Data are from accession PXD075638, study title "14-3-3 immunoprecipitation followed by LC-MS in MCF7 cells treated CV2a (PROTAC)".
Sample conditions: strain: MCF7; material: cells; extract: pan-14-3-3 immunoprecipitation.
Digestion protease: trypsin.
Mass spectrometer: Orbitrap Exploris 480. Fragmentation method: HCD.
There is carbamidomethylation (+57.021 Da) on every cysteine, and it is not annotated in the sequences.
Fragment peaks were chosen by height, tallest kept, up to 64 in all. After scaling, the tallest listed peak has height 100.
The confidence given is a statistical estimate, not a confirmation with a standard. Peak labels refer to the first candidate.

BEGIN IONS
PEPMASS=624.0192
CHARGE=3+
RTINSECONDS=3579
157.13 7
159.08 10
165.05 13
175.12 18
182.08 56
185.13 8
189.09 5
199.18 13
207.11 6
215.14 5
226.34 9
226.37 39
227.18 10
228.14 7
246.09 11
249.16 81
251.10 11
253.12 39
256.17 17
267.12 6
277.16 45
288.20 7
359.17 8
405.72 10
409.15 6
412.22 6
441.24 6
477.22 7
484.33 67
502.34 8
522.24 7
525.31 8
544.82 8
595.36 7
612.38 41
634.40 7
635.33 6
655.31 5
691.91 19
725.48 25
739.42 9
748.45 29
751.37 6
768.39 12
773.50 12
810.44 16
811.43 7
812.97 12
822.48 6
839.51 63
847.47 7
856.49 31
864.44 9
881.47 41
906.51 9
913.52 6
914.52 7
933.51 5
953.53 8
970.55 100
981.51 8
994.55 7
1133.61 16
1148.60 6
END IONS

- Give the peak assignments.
  175.12 [y1]; 288.20 [y2]; 502.34 [y4]; 773.50 [y7]; 634.40 [y11++]; 691.91 [y12++]; 748.45 [y13++]; 812.97 [y14++]; 856.49 [y15++]; 159.08 [b2]; 484.33 [y4-H2O]

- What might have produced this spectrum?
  {"GTSELDRPLQGTLTLLR": 0.99}
Probably mixed in: LYMNLQPVLR [z=2] - 277.16 [b2]; 522.24 [b4]; 612.38 [y5]; 839.51 [y7]; 970.55 [y8]; 1133.61 [y9]